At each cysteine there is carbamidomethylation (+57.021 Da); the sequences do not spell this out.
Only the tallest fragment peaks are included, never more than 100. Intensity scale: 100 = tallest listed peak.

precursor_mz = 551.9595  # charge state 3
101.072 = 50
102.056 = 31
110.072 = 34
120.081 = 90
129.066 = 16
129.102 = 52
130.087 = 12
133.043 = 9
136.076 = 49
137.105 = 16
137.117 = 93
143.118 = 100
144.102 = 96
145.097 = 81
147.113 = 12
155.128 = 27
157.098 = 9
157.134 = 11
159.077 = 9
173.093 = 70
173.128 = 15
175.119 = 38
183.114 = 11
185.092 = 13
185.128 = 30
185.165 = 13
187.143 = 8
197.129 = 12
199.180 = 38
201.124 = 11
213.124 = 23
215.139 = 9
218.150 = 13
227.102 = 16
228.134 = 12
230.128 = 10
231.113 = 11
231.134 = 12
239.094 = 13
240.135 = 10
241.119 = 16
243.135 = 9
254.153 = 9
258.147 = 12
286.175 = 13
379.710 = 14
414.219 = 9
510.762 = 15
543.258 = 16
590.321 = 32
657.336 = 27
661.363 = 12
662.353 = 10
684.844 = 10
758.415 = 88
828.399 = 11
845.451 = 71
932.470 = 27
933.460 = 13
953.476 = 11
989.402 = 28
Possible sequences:
1) TALINSTGEEVAM[Oxidation]R[Label:13C(6)15N(4)]K[Label:13C(6)15N(2)] (doubtful, 35%)
Observed mass: 1652.857 Da
Annotation: 102.056 -> imm(E) | 137.117 -> y1-18 | 145.097 -> a2 | 155.128 -> y1 | 173.093 -> b2 | 286.175 -> b3 | 684.844 -> y12^2+ | 758.415 -> b8 | 953.476 -> y8

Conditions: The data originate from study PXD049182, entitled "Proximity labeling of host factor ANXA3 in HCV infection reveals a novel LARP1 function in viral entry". The sample: organism: Homo sapiens; hepatitis C virus; strain: Huh7.5; material: cell lysate streptavidin pull-down; extract: biotinylated proteins, streptavidin enrichment, in-gel trypsin digest. For digestion, trypsin was used. Spectra were acquired by HCD fragmentation; the instrument was Q Exactive.